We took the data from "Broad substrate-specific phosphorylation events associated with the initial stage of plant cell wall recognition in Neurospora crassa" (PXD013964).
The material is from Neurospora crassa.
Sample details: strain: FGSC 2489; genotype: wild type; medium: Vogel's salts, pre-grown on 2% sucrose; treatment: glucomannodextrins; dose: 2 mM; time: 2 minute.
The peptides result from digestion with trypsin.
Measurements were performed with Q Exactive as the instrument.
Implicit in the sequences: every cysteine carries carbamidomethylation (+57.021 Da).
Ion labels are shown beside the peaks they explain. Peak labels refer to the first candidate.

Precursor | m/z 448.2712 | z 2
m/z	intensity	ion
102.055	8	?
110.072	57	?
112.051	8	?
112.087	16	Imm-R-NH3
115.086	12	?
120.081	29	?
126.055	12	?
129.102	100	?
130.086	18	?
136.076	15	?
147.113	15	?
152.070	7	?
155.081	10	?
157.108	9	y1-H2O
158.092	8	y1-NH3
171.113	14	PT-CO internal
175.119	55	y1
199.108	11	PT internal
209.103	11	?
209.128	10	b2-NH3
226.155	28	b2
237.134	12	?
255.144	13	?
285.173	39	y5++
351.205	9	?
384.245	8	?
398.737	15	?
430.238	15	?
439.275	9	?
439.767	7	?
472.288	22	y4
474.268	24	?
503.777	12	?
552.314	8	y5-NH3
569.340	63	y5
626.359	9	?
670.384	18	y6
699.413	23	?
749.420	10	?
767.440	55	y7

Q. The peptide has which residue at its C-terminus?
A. Arginine, R.

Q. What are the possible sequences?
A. KPTPPISR
ID confidence: secure
Alternative assignments: n/a

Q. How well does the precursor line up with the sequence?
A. Theory gives m/z 448.2716; the error is then -1.0 ppm.

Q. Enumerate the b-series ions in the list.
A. b2.

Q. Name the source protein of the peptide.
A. Arf GTPase-activating protein (NCU08811, Q7S8S4), residues 169 to 176.